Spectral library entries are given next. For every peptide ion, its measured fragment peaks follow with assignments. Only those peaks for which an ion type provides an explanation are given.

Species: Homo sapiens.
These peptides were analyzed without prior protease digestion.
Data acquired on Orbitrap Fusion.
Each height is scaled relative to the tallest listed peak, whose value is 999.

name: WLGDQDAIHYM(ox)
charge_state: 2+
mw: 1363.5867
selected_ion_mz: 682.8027
peak_list:
  1364.595: 999  # precursor
  1065.431: 116  # y9
  272.176: 51  # a2
  159.092: 39  # imm. W
  466.176: 33  # y3
  110.071: 32  # imm. H
  136.076: 24  # imm. Y
  1001.429: 19  # y9-CH4SO
  300.171: 15  # b2
  765.327: 14  # y6
  1008.409: 14  # y8
  893.385: 12  # y7
  402.178: 11  # y3-CH4SO
  1178.519: 10  # y10
Probability: 99%